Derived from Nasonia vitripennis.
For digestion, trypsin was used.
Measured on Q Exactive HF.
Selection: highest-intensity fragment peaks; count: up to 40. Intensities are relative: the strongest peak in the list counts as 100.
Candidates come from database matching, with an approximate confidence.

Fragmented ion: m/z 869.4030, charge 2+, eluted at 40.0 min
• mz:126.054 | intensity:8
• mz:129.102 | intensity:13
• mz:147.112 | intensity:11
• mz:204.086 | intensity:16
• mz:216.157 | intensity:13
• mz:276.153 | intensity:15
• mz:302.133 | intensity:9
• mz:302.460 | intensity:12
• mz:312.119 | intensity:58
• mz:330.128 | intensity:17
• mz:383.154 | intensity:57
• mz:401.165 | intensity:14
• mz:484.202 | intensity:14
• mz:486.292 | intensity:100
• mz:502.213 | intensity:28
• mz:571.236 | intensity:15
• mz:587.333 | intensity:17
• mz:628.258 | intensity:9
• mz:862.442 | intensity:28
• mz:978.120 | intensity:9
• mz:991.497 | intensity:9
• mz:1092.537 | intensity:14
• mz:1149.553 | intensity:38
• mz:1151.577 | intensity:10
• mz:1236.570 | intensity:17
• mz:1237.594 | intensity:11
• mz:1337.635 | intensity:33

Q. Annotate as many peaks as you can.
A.
y1 +K: 147.11
y2 +E: 276.15
y4 +PI: 486.29
y5 +T: 587.33
y8 +STS: 862.44
y9 +E: 991.50
y10 +T: 1092.54
y11 +G: 1149.55
y13 +TS: 1337.64
b3 +[Acetyl]-ADT: 330.13
b4 +A: 401.17
b5 +T: 502.21
y1-H2O: 129.10
b3-H2O: 312.12
b4-H2O: 383.15
b5-H2O: 484.20
b6-H2O: 571.24
b7-H2O: 628.26
a3: 302.13

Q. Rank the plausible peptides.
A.
* [Acetyl]-ADTATSGTESTSTPIEK, 99%

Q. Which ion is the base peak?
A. m/z 486.292 is identified as y4, representing the last 4 residues (PIEK), charge 1+.

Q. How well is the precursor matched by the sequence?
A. The deviation from the calculated m/z of 869.4049 is -2.2 ppm.